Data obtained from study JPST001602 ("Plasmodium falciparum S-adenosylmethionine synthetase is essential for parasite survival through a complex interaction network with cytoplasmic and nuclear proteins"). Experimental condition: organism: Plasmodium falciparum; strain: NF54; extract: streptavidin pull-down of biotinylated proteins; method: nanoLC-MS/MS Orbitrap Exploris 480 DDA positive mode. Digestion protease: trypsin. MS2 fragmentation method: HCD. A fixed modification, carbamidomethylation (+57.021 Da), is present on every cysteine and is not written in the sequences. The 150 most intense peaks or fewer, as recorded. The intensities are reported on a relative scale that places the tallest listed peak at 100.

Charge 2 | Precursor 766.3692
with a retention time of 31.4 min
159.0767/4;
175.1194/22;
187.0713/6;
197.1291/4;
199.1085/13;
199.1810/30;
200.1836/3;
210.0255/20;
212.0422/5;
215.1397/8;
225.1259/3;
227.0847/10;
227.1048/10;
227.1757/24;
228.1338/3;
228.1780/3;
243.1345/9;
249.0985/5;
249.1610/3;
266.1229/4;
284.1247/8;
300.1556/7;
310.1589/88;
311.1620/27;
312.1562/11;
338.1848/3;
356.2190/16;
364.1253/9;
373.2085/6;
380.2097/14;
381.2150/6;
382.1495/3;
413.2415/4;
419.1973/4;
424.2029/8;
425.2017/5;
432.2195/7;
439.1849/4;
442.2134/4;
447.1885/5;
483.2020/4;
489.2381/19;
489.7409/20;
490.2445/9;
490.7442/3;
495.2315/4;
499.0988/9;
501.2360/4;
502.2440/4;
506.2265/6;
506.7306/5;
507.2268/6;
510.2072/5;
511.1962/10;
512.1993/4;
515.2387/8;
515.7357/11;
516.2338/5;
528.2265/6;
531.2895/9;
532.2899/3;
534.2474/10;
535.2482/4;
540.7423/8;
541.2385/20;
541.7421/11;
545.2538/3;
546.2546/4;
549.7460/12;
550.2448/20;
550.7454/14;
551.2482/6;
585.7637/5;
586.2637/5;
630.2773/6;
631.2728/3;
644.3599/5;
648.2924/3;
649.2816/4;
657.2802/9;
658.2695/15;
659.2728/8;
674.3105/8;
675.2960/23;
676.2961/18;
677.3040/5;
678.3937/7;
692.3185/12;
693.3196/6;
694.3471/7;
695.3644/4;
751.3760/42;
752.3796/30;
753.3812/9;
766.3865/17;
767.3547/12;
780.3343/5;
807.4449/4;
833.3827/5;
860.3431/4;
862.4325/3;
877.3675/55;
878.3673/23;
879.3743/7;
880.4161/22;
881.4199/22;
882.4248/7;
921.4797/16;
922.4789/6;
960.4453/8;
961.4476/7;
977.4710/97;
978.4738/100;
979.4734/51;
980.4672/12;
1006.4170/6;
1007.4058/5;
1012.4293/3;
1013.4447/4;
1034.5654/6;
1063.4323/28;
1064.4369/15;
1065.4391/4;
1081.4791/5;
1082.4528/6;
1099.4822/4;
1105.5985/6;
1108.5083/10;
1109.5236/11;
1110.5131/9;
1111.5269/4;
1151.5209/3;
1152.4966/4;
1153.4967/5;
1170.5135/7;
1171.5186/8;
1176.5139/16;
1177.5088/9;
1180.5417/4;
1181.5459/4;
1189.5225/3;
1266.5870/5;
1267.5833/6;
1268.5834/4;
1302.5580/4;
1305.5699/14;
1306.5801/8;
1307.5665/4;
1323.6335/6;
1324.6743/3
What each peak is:
175.1194	y1
534.2474	y4
877.3675	y7
439.1849	y7++
1006.4170	y8
1063.4323	y9
1176.5139	y10
1305.5699	y11
227.1757	b2
356.2190	b3
516.2338	y4-H2O
382.1495	y6-NH3++
860.3431	y7-NH3
199.1810	a2
200.1836	a2 13C
228.1780	b2 13C
535.2482	y4 13C
878.3673	y7 13C
879.3743	y7 13C2
1064.4369	y9 13C
1065.4391	y9 13C2
1177.5088	y10 13C
1306.5801	y11 13C
ID: LLELGEPMDNMNR, 99%
Modified residues: none
Bond coverage: 7 of 12
Measured neutral mass: 1530.724 Da
Residues whose order the peaks leave open: P7-D9, N10-N12